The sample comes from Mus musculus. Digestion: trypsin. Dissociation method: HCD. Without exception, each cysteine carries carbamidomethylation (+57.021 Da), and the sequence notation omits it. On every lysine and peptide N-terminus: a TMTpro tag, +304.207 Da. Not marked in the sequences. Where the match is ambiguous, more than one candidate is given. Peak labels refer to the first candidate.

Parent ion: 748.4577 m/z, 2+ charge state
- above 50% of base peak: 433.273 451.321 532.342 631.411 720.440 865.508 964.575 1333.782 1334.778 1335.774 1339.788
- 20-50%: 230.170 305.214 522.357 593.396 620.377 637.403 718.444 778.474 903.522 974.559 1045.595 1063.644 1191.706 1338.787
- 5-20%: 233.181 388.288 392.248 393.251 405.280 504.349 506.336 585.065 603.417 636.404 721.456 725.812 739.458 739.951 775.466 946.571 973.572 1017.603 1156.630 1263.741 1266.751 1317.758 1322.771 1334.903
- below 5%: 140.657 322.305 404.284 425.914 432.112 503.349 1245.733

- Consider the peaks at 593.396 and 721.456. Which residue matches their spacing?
  The gap is 128.060, which matches glutamine (Q), residue mass 128.059.

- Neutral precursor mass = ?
  M = (m/z − 1.00728) × 2 = 1494.901 Da.

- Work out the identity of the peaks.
  451.321 is y1+ +K, 522.357 is y2+ +A, 593.396 is y3+ +A, 721.456 is y4+ +Q, 778.474 is y5+ +G, 865.508 is y6+ +S, 964.575 is y7+ +V, 1063.644 is y8+ +V, 433.273 is b1+ +Q, 532.342 is b2+ +V, 631.411 is b3+ +V, 718.444 is b4+ +S, 775.466 is b5+ +G, 903.522 is b6+ +Q, 974.559 is b7+ +A, 1045.595 is b8+ +A, 946.571 is y7-H2O+, 405.280 is a1+, 504.349 is a2+, 603.417 is a3+, 1017.603 is a8+, 739.458 is precursor-H2O++, 739.951 is precursor-NH3++, 305.214 is cleaved tag

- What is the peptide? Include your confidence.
  * QVVSGQAAK: very strong

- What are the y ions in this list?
  y1, y2, y3, y4, y5, y6, y7 and y8.

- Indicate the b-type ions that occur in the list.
  b1, b2, b3, b4, b5, b6, b7 and b8.